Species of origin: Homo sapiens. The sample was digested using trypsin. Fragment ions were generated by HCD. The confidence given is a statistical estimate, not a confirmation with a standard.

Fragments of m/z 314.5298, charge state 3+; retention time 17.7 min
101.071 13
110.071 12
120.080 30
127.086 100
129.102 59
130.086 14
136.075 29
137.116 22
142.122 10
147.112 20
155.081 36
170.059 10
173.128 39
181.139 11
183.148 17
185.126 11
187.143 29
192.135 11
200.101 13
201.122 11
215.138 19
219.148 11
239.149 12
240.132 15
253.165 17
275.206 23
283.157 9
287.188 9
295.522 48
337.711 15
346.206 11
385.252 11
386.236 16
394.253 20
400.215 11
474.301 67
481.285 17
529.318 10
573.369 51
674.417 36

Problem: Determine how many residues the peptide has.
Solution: 9 residues long.

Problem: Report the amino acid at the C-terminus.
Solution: Lysine, written K.

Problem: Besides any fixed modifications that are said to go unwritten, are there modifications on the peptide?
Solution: None to report.

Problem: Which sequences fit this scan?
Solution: GPLTVAQKK
Estimated probability: 99%
Other candidates: none found

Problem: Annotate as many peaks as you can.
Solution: {"127.086": "a2+", "474.301": "y4+", "129.102": "y1-H2O+", "573.369": "y5+", "295.522": "y8+++", "173.128": "int TV-CO", "674.417": "y6+", "155.081": "b2+", "187.143": "int LT-CO", "275.206": "y2+", "394.253": "y7++", "147.112": "y1+", "215.138": "int LT", "386.236": "y3-NH3+", "337.711": "y6++", "130.086": "y1-NH3+", "200.101": "int AQ", "101.071": "imm Q", "201.122": "int TV", "400.215": "int TVAQ", "385.252": "y7-H2O++", "287.188": "y5++"}